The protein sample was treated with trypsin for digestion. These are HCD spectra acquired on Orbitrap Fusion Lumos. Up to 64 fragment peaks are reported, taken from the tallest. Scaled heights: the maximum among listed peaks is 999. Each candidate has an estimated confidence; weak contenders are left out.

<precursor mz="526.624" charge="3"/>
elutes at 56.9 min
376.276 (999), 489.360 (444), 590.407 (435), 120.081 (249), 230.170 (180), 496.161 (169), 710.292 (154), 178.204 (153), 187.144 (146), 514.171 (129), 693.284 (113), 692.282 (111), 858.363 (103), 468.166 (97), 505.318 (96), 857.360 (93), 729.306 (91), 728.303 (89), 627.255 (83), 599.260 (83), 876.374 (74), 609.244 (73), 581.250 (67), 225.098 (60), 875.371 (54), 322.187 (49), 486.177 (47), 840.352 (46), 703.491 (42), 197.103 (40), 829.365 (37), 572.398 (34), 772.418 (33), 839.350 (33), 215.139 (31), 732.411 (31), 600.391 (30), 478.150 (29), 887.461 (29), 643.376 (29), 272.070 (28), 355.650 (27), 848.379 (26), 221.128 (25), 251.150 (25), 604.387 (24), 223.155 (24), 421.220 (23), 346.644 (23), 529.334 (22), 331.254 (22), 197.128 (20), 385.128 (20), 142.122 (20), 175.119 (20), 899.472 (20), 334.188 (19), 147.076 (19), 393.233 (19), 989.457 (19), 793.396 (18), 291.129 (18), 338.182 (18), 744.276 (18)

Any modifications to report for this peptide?
Yes, the peptide bears carbamidomethylation on C2 and a TMT 6/10/11-plex tag on K11.

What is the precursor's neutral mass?
1576.850 Da [(m/z − 1.00728) × 3].

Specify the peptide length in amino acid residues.
11 amino acid residues.

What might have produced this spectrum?
EC(+57.02)SHITFLTIK(+229.16), probability 0.99

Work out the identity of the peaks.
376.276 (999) y1+, 489.360 (444) y2+, 590.407 (435) y3+, 120.081 (249) F immonium, 230.170 (180) intact tag, 496.161 (169) b4-H2O+, 710.292 (154) b6-H2O+, 178.204 (153) ?, 187.144 (146) internal IT-CO, 514.171 (129) b4+, 693.284 (113) ?, 692.282 (111) ?, 858.363 (103) ?, 468.166 (97) ?, 505.318 (96) ?, 857.360 (93) b7-H2O+, 729.306 (91) ?, 728.303 (89) b6+, 627.255 (83) b5+, 599.260 (83) a5+, 876.374 (74) ?, 609.244 (73) b5-H2O+, 581.250 (67) ?, 225.098 (60) internal SH, 875.371 (54) b7+, 322.187 (49) ?, 486.177 (47) a4+, 840.352 (46) ?, 703.491 (42) y4+, 197.103 (40) internal SH-CO, 829.365 (37) ?, 572.398 (34) y3-H2O+, 772.418 (33) ?, 839.350 (33) ?, 215.139 (31) internal IT, 732.411 (31) ?, 600.391 (30) ?, 478.150 (29) ?, 887.461 (29) ?, 643.376 (29) ?, 272.070 (28) b2-H2O+, 355.650 (27) b6-H2O++, 848.379 (26) ?, 221.128 (25) ?, 251.150 (25) internal HI, 604.387 (24) ?, 223.155 (24) internal HI-CO, 421.220 (23) ?, 346.644 (23) ?, 529.334 (22) ?, 331.254 (22) ?, 197.128 (20) internal IT-H2O, 385.128 (20) internal C(+57.02)SH, 142.122 (20) ?, 175.119 (20) ?, 899.472 (20) ?, 334.188 (19) ?, 147.076 (19) ?, 393.233 (19) ?, 989.457 (19) ?, 793.396 (18) ?, 291.129 (18) ?, 338.182 (18) internal SHI, 744.276 (18) ?